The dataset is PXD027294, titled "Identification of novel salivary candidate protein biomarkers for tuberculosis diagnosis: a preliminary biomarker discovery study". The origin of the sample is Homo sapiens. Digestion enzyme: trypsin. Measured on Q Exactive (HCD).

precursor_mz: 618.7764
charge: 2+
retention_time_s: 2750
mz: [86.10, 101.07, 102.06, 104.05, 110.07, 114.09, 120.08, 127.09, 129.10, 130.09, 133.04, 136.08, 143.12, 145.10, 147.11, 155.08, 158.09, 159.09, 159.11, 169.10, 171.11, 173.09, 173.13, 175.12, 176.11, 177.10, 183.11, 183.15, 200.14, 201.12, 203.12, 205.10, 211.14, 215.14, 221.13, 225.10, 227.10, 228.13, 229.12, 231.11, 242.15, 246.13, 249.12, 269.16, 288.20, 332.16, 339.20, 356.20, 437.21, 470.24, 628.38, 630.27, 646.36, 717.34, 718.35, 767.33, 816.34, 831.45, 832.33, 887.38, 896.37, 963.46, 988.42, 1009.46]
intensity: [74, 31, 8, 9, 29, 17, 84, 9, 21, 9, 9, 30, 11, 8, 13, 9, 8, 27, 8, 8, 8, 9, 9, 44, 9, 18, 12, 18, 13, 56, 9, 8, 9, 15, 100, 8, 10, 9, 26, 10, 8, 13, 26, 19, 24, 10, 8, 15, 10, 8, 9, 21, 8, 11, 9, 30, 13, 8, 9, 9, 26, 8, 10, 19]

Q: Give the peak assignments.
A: 269.16 [y2 +HL], 356.20 [y3 +S], 470.24 [y4 +N], 630.27 [y5 +C[Carbamidomethyl]], 816.34 [y6 +W], 887.38 [y7 +A], 988.42 [y8 +T], 249.12 [b2 +TF], 114.09 [y1-18], 231.11 [b2-18], 332.16 [b3-18], 221.13 [a2], 145.10 [internal TA-28], 155.08 [internal TA-18], 173.09 [internal TA], 225.10 [internal SH], 86.10 [immonium L/I], 110.07 [immonium H], 120.08 [immonium F], 133.04 [immonium C(cam)], 159.09 [immonium W]

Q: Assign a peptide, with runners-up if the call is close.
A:
1) TFTAWC[Carbamidomethyl]NSHL: 99%

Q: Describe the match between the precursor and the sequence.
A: Referenced to the computed m/z of 618.7769, the error is -0.9 ppm.

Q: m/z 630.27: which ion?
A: The ion at m/z 630.27 is y5, corresponding to the last 5 residues (CNSHL), charge 1+.